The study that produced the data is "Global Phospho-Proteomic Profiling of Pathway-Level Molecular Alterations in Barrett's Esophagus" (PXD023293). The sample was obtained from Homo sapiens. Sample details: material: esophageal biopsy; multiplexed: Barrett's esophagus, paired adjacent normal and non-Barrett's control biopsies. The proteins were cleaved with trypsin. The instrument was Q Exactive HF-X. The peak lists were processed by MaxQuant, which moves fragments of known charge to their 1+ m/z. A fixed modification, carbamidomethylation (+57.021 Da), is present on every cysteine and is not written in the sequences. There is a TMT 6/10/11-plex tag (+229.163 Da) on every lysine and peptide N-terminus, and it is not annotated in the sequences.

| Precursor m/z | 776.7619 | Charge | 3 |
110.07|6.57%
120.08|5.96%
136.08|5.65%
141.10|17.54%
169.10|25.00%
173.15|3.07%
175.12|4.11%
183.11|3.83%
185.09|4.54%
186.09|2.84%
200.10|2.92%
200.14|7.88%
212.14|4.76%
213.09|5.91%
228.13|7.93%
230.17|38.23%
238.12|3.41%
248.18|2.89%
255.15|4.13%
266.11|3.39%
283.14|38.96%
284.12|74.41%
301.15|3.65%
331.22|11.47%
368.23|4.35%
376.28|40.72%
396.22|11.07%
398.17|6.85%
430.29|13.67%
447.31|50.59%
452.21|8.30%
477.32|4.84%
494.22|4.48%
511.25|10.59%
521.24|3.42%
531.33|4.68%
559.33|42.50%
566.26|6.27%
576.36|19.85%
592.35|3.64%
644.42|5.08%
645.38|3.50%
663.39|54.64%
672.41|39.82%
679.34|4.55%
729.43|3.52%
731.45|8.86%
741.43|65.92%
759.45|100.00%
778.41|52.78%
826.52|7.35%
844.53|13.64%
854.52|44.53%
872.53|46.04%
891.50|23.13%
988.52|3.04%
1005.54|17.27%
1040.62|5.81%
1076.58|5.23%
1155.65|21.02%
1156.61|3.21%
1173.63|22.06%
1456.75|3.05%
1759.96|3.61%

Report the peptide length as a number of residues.
Length: 18 residues.

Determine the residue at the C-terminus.
Lysine (K)

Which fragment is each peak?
{"b5+": 759.45, "int(PAD)": 284.12, "b5-H2O+": 741.43, "y4+": 663.39, "y5+": 778.41, "y2+": 447.31, "b6+": 872.53, "b6-H2O+": 854.52, "b3+": 559.33, "y1+": 376.28, "b4+": 672.41, "int(PAN)": 283.14, "intact tag": 230.17, "int(PA)": 169.10, "y6+": 891.50, "y9+": 1173.63, "b9+": 1155.65, "y3+": 576.36, "int(PA-CO)": 141.10, "y7+": 1005.54, "b2+": 430.29, "a6+": 844.53, "b1+": 331.22, "int(PANL)": 396.22, "int(PANLD)": 511.25, "a5+": 731.45, "int(PADPA)": 452.21, "int(NL)": 228.13, "int(NL-CO)": 200.14, "int(DPAN)": 398.17, "int(PADPAN)": 566.26, "int(DP)": 213.09, "b8+": 1040.62, "y8+": 1076.58, "a4+": 644.42, "a3+": 531.33, "int(DP-CO)": 185.09, "y4-H2O+": 645.38, "y9-NH3+": 1156.61, "y12+": 1456.75, "y7-NH3+": 988.52, "int(AN)": 186.09}

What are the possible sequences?
TVELSIPADPANLDSEAK
Probability: 99%